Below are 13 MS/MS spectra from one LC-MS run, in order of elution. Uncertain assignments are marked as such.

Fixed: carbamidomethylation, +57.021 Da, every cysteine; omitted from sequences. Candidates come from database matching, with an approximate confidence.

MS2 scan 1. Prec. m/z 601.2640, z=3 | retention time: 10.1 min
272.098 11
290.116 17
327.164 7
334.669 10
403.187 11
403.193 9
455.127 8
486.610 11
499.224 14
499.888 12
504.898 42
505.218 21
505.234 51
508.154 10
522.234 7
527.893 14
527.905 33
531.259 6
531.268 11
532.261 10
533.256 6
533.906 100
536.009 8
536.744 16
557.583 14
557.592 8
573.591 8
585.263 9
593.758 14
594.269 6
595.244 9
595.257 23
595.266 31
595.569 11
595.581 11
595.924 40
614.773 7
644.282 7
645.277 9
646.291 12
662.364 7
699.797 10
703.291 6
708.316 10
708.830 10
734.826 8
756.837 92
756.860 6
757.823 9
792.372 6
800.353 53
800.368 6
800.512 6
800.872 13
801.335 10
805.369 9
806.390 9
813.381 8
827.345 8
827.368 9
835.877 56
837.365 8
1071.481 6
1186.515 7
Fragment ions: 533.906 (y13+++), 756.837 (y12++), 835.877 (y14++), 800.353 (y13++), 505.234 (y12+++ 13C), 504.898 (y12+++), 595.257 (prec-H2O+++), 290.116 (b3), 593.758 (y9++), 557.583 (y14+++), 595.581 (prec-NH3+++), 334.669 (y5++), 699.797 (y11-NH3++), 708.316 (y11++), 827.368 (y14-NH3++), 805.369 (y6), 403.193 (y6++), 327.164 (internal PQT), 644.282 (y10++), 1186.515 (y9), 531.259 (y4), 1071.481 (y8)
Peptide: MASPQTDHEHHNQNR
Chance of being right: 0.99
Intensity explained: 54%
Protein's organism: Candidatus Lokiarchaeum

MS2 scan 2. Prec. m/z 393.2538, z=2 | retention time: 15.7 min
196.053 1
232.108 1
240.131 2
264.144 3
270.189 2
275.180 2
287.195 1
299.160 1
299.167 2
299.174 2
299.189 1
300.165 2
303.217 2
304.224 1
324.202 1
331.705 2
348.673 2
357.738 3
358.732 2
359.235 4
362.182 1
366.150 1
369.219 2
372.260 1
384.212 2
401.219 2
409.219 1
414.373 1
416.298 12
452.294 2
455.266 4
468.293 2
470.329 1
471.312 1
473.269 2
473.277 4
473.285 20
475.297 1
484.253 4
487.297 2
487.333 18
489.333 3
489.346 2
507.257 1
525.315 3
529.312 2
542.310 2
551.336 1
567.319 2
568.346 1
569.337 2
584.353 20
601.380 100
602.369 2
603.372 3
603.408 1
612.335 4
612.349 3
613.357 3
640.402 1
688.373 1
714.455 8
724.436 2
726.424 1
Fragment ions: 601.380 (y5), 584.353 (y5-NH3), 487.333 (y4), 416.298 (y3), 714.455 (y6), 357.738 (y6++), 299.174 (b3), 303.217 (y2)
Peptide: AINALRK
Chance of being right: 0.98
Intensity explained: 56%
Protein's organism: Candidatus Lokiarchaeum

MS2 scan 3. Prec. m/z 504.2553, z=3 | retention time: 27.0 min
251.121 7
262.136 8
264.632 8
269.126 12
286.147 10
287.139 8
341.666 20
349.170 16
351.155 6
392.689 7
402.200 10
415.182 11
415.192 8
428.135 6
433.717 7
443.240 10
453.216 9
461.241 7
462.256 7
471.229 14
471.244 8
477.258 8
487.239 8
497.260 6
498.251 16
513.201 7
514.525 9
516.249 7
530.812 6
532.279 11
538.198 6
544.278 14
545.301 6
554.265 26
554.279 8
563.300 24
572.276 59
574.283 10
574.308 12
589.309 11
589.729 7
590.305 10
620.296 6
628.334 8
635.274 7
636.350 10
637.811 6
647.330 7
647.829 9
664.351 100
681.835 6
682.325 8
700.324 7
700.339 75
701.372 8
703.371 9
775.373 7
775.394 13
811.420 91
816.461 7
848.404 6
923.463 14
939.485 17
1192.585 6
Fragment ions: 664.351 (y6), 811.420 (y7), 700.339 (b6), 572.276 (b5), 554.265 (b5-H2O), 563.300 (y5), 341.666 (b6-H2O++), 939.485 (y8), 498.251 (prec-H2O+++), 349.170 (y3), 544.278 (a5), 471.229 (b4), 269.126 (b2-NH3), 286.147 (b2), 453.216 (b4-H2O), 415.192 (internal NATQ), 682.325 (b6-H2O), 262.136 (y2), 461.241 (y8-H2O++), 462.256 (y4), 516.249 (b9-H2O++), 647.330 (y6-NH3), 545.301 (y5-H2O)
Peptide: ERNATQFTTLSDK
Chance of being right: 0.99
Intensity explained: 62%
Protein's organism: Candidatus Lokiarchaeum

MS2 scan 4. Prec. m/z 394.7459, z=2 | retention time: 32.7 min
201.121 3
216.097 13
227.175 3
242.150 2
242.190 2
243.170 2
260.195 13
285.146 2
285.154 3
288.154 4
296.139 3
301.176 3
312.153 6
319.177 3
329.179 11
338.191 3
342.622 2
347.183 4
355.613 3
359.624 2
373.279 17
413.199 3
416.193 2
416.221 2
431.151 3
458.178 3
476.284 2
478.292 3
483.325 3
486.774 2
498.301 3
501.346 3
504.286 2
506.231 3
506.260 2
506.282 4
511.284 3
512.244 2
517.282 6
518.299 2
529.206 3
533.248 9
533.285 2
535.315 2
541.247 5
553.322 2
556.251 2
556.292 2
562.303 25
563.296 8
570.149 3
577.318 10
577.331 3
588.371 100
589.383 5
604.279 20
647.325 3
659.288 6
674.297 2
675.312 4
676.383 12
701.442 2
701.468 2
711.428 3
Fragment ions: 588.371 (y5), 373.279 (y3), 260.195 (y2), 329.179 (internal ISQ), 288.154 (b3), 511.284 (b5-H2O), 501.346 (y4), 483.325 (y4-H2O), 201.121 (b2), 416.221 (b4), 243.170 (y2-NH3), 701.468 (y6)
Peptide: SISQILK
Chance of being right: 0.90
Intensity explained: 41%

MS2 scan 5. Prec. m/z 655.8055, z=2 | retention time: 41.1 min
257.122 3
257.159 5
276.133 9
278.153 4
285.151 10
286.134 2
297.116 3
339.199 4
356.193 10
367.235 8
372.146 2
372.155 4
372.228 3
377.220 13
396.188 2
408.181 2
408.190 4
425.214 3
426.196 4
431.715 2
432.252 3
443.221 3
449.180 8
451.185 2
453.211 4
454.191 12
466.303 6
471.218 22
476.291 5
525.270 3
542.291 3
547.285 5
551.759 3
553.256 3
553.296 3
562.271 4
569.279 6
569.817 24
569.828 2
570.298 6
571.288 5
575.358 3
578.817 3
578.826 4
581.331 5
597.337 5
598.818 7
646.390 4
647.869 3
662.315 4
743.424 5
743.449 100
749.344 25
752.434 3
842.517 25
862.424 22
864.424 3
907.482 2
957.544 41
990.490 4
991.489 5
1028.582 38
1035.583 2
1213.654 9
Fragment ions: 749.344 (y6), 862.424 (y7), 449.180 (b3), 569.279 (y9++), 547.285 (y4), 562.271 (b4), 662.315 (y5), 990.490 (y8), 432.252 (y3), 431.715 (y7++)
Peptide: [Acetyl]-MFQISDDERK
Chance of being right: 0.90
Intensity explained: 15%
Protein's organism: Candidatus Lokiarchaeum

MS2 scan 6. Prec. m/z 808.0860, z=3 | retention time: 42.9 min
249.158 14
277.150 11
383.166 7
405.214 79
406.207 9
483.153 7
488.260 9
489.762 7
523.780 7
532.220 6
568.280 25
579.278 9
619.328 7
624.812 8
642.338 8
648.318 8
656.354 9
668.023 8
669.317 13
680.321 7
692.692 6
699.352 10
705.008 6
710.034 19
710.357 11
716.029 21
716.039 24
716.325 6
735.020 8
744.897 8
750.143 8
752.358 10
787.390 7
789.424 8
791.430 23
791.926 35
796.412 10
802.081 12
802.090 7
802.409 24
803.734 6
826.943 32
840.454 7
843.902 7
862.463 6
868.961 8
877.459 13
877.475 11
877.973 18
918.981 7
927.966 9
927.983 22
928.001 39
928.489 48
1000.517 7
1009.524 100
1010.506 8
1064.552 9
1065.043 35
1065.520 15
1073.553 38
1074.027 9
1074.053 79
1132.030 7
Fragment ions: 1009.524 (y19++), 405.214 (b3), 1074.053 (y20++ 13C), 928.489 (y18++ 13C), 1073.553 (y20++), 791.926 (y15++ 13C), 1065.043 (y20-NH3++), 826.943 (y16++), 568.280 (b4), 802.409 (prec-NH3+++), 716.039 (y20+++), 791.430 (y15++), 927.983 (y18++), 249.158 (a2), 669.317 (b5), 877.459 (y17++), 802.081 (prec-H2O+++), 277.150 (b2), 752.358 (b6-H2O), 1064.552 (y20-H2O++), 656.354 (y12++), 624.812 (b11++), 868.961 (y17-NH3++), 1000.517 (y19-H2O++), 918.981 (y18-H2O++), 489.762 (y9++)
Peptide: YIQYTTAGVNHPVQYGAIEGLK
Chance of being right: 0.90
Intensity explained: 65%
Protein's organism: Candidatus Lokiarchaeum

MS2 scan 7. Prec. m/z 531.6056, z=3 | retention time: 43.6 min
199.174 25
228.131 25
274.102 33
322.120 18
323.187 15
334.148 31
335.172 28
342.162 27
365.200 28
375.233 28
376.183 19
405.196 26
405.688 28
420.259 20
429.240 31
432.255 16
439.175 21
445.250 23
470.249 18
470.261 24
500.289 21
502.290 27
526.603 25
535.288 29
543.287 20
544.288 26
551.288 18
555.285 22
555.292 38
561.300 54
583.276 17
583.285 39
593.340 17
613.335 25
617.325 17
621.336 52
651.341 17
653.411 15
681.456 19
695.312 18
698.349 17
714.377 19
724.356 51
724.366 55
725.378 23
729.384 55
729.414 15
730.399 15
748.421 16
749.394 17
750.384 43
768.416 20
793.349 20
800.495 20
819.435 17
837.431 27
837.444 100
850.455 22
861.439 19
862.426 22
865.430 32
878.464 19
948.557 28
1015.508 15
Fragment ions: 729.384 (y6), 561.300 (y4), 621.336 (b6), 750.384 (b7), 365.200 (y6++), 543.287 (y4-H2O), 593.340 (a6), 432.255 (y3)
Peptide: ALHLDAENPAEVWK
Chance of being right: 0.90
Intensity explained: 17%
Protein's organism: Candidatus Lokiarchaeum

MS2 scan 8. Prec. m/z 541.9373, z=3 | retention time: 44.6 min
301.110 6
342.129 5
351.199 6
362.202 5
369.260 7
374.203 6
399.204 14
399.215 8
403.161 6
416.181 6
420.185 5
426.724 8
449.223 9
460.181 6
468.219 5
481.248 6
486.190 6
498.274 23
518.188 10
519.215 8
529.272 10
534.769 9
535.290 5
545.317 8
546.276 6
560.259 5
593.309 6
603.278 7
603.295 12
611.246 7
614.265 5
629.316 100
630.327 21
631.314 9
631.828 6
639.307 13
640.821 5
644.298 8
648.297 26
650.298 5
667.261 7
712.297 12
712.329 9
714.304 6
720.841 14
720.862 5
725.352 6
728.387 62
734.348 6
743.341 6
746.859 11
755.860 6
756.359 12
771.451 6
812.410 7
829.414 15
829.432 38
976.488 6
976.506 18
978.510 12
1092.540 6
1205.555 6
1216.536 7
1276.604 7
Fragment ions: 629.316 (y5), 728.387 (y6), 829.432 (y7), 648.297 (b6), 498.274 (y4), 976.506 (y8), 603.295 (y10++), 746.859 (y13-H2O++), 399.215 (y3), 1276.604 (y11), 812.410 (y7-NH3), 1205.555 (y10), 546.276 (y9++), 725.352 (b13++), 755.860 (y13++), 481.248 (y4-NH3), 420.185 (internal AYAN)
Peptide: LAYANDFTVMVSHR
Chance of being right: 0.99
Intensity explained: 48%
Protein's organism: Candidatus Lokiarchaeum

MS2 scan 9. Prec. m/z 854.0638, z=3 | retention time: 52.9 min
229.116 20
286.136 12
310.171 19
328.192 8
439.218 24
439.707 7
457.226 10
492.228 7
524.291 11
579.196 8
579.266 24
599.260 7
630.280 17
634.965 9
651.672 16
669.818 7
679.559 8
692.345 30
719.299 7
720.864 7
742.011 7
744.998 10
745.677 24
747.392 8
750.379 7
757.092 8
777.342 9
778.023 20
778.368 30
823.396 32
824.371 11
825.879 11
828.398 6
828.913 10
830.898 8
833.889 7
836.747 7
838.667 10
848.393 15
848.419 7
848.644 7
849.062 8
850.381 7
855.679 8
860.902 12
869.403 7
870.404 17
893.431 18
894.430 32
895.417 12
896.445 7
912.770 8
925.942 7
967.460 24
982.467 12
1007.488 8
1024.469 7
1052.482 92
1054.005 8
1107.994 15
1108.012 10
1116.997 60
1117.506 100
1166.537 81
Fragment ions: 1117.506 (y19++ 13C), 1052.482 (y18++), 1166.537 (y20++), 1116.997 (y19++), 823.396 (y7), 894.430 (y8), 692.345 (y6), 439.218 (b4-H2O), 579.266 (y5), 229.116 (b2), 778.023 (y20+++), 310.171 (b3-H2O), 630.280 (b11-H2O++), 848.393 (prec-NH3+++), 1107.994 (y19-H2O++), 860.902 (b15-NH3++), 982.467 (b17-H2O++), 457.226 (b4), 777.342 (b13++), 328.192 (b3), 1007.488 (y9), 833.889 (b14++), 869.403 (b15++), 492.228 (y4), 828.398 (y14++)
Peptide: EVVEGDFETDRFEIAMISTEDK
Chance of being right: 0.90
Intensity explained: 63%
Protein's organism: Candidatus Lokiarchaeum

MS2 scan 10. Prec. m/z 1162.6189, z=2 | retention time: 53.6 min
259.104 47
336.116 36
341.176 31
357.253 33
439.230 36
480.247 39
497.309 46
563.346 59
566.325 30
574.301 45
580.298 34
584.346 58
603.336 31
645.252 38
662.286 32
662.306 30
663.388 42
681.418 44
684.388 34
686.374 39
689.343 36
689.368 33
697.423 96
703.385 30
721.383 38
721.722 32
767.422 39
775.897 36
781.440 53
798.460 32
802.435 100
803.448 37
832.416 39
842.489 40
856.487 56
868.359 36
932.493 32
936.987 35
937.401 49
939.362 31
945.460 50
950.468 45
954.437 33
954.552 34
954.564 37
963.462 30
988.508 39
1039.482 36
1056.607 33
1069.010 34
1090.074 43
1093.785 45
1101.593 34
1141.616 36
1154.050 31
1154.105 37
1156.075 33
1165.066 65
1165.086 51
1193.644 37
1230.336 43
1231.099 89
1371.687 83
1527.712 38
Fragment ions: 697.423 (b7), 584.346 (b6), 781.440 (b8-NH3), 497.309 (b5), 954.564 (b10), 1154.105 (prec-NH3++), 798.460 (b8), 566.325 (b6-H2O)
Peptide: IVNVASITGVTGNFGQSNYAIAK
Chance of being right: 0.60

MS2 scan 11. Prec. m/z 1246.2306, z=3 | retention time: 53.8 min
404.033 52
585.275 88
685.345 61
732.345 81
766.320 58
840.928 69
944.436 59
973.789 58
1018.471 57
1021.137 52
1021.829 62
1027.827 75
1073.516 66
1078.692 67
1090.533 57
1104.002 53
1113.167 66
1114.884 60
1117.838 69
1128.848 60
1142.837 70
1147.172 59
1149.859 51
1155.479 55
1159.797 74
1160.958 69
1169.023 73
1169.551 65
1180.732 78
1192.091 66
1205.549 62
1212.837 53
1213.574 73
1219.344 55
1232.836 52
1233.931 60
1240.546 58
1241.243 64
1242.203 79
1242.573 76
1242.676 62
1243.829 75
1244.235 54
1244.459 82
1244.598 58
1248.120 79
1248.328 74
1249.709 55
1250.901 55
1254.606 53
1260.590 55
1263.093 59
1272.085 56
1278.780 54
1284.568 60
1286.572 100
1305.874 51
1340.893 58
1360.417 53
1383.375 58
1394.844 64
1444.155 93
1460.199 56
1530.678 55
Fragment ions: 585.275 (y12++), 1169.023 (b19++), 1169.551 (y12), 685.345 (y7), 1284.568 (b21++), 1240.546 (prec-NH3+++), 766.320 (y15++)
Peptide: ICDELREGNPNNYQFIEIMACPGGCINGGGQPR
Chance of being right: 0.60

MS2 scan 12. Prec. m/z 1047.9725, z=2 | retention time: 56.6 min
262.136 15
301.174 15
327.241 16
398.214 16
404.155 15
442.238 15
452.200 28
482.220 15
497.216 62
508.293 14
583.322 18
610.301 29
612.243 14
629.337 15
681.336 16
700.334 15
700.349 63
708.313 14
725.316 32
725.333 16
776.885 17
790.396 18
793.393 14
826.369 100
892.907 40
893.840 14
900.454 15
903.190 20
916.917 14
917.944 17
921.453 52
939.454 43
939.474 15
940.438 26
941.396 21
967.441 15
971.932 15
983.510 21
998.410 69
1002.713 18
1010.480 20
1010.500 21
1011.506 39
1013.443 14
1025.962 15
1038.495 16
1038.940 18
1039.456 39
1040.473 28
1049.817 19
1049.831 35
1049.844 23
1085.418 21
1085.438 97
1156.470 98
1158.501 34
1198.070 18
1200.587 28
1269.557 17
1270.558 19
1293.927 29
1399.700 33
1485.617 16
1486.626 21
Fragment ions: 826.369 (b6), 1156.470 (y11), 1085.438 (y10), 998.410 (y9), 497.216 (b3), 921.453 (b7-H2O), 939.454 (b7), 892.907 (y16++), 1039.456 (prec-NH3++), 725.316 (y6), 610.301 (b4), 1486.626 (y14 13C), 1010.500 (b8), 941.396 (y8), 1270.558 (b11 13C), 1269.557 (b11), 1485.617 (y14), 725.333 (b5), 482.220 (y4)
Peptide: YFWIDTLASGDTDQDGYK
Chance of being right: 0.99
Intensity explained: 47%
Protein's organism: Candidatus Lokiarchaeum

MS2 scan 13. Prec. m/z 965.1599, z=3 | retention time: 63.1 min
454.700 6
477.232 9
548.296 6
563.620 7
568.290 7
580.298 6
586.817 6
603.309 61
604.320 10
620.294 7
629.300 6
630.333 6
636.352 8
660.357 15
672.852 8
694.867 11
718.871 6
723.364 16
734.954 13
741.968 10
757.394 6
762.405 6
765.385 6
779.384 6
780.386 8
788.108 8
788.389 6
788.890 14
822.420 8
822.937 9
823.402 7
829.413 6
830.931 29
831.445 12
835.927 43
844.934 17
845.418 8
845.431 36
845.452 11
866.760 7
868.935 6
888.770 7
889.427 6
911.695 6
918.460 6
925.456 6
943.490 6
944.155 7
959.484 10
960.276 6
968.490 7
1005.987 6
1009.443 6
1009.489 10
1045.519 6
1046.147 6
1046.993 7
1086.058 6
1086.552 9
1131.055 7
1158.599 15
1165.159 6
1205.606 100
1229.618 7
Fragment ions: 1205.606 (y11), 603.309 (y11++), 835.927 (b15-H2O++), 844.934 (b15++), 723.364 (y6), 1158.599 (b10), 959.484 (prec-NH3+++), 1009.489 (y9), 477.232 (internal SEFL), 1086.552 (b20++ 13C), 636.352 (b11++), 779.384 (b14-H2O++), 1045.519 (b9), 1086.058 (b20++), 788.389 (b14++)
Peptide: VKPEEVSEFLLGCSLPVGTQWAYAGR
Chance of being right: 0.90
Intensity explained: 44%
Protein's organism: Candidatus Lokiarchaeum

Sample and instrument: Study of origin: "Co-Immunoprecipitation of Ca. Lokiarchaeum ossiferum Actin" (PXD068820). The sample comes from Candidatus Lokiarchaeum ossiferum. Experimental condition: material: formaldehyde-crosslinked cell lysate; treatment: IgG beads (control); extract: immunoprecipitation, on-bead digest. Protease used: trypsin. Instrument: timsTOF HT.